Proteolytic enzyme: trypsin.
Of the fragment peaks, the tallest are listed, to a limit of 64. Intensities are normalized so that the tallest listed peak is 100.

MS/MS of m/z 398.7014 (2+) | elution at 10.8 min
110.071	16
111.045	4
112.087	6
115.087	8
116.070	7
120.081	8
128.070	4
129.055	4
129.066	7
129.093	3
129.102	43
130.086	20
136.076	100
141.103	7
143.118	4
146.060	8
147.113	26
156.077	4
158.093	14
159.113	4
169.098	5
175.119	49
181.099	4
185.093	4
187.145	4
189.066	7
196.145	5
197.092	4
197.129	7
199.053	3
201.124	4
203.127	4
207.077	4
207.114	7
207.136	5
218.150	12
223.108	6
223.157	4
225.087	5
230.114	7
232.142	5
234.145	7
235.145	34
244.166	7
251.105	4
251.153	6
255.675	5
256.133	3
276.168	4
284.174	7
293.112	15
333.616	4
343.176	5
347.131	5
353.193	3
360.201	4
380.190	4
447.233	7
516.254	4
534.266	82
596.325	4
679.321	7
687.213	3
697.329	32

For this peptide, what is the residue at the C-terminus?
Arginine, written R.

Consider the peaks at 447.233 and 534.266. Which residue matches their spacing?
The interval measures 87.033 and matches serine (S), residue mass 87.032.

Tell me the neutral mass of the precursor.
The m/z less the proton mass (1.00728), all multiplied by 2, is 795.388 Da.

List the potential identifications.
VYSSQGR - 0.99

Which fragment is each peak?
imm. R-NH3 (112.09); imm. Y (136.08); y1-NH3 (158.09); y1 (175.12); internal YS-CO (223.11); y2 (232.14); a2 (235.15); internal YS (251.11); y3-NH3 (343.18); y3 (360.20); y4 (447.23); y5-H2O (516.25); y5 (534.27); y6-H2O (679.32); y6 (697.33)

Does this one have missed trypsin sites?
No site was missed.